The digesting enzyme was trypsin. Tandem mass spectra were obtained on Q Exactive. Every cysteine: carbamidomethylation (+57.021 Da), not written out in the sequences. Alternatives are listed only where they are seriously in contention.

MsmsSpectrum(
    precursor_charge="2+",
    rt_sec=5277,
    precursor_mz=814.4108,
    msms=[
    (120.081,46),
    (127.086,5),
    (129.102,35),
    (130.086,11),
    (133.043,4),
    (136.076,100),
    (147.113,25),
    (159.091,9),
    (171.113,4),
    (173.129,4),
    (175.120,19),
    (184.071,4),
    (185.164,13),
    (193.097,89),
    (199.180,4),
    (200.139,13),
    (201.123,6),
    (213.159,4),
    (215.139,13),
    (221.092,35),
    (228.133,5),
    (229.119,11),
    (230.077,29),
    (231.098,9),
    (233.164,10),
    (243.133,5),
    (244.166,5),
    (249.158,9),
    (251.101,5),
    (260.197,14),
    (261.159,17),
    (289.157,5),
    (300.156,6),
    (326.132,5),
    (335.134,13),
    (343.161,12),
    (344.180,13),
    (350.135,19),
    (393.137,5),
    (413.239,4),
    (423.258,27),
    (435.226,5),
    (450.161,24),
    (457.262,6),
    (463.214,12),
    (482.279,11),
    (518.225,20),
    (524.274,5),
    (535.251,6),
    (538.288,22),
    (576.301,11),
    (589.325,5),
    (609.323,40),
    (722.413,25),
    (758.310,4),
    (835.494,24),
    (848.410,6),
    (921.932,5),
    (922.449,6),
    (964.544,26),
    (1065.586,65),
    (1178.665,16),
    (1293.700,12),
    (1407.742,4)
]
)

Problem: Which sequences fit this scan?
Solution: GYNDLTELIADYIK - 0.99

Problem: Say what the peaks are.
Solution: 136.076 [immonium Y]; 193.097 [a2]; 1065.586 [y9]; 609.323 [y5]; 129.102 [y1-H2O]; 221.092 [b2]; 230.077 [internal ND]; 423.258 [y3]; 964.544 [y8]; 722.413 [y6]; 147.113 [y1]; 835.494 [y7]; 450.161 [b4]; 538.288 [y4]; 350.135 [internal ADY]; 1178.665 [y10]; 260.197 [y2]; 335.134 [b3]; 344.180 [internal LTE]; 215.139 [internal LT]; 1293.700 [y11]; 343.161 [internal NDL]; 130.086 [y1-NH3]; 229.119 [internal DL]; 231.098 [internal TE]; 201.123 [internal DL-CO]; 300.156 [internal IAD]; 243.133 [internal EL]; 413.239 [internal LIAD]; 1407.742 [y12]

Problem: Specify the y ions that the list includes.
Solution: y1, y2, y3, y4, y5, y6, y7, y8, y9, y10, y11 and y12.

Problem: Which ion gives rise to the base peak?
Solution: What appears at m/z 136.076 is immonium Y, namely the immonium ion of tyrosine.